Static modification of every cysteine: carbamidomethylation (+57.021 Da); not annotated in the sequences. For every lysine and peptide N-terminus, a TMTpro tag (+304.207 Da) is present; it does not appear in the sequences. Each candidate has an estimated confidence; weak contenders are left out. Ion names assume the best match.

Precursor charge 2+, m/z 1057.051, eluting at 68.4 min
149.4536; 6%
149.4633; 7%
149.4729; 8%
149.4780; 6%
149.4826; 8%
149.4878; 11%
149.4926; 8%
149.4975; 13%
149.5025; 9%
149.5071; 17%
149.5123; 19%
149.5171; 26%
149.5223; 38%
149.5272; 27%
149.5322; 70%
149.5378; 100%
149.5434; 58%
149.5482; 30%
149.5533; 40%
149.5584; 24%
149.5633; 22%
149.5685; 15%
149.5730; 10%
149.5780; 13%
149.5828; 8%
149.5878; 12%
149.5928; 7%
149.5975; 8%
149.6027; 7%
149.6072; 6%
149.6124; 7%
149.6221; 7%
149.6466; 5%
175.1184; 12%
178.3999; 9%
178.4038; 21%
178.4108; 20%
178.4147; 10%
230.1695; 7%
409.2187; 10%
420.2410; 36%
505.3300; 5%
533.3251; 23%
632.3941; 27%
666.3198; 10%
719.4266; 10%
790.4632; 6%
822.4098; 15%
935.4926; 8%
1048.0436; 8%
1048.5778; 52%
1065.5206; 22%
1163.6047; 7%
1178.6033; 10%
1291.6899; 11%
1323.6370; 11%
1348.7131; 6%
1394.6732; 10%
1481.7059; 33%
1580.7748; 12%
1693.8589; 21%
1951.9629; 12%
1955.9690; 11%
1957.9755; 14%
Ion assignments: 175.1184 (y1 +R); 409.2187 (y3 +YA); 666.3198 (y6 +GAE); 822.4098 (y8 +GV); 935.4926 (y9 +L); 1048.5778 (y10 +L); 1163.6047 (y11 +D); 1323.6370 (y12 +C); 1394.6732 (y13 +A); 1481.7059 (y14 +S); 1580.7748 (y15 +V); 1693.8589 (y16 +L); 420.2410 (b1 +D); 533.3251 (b2 +L); 632.3941 (b3 +V); 719.4266 (b4 +S); 790.4632 (b5 +A); 1065.5206 (b7 +CD); 1178.6033 (b8 +L); 1291.6899 (b9 +L); 1348.7131 (b10 +G); 505.3300 (a2); 1048.0436 (p-H2O²⁺)
Candidate sequences:
1) DLVSACDLLGVGAEYAR - 99%
Molecular formula: C85[13C]7H150N22[15N]2O30S | Calculated monoisotopic mass: 2112.0846 Da | Matched intensity: 33% | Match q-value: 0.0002 | Protein match: MAU2 chromatid cohesion factor homolog (MAU2, Q9Y6X3) | Species: Homo sapiens | Measured neutral mass: 2112.087 Da | Stretches of unproven order: G12-E14, Y15-A16

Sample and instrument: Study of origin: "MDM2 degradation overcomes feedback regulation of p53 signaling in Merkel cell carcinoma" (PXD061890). The origin of the sample is Homo sapiens. The protease here was trypsin. For these measurements the instrument was Orbitrap Fusion Lumos and fragmentation was done by HCD.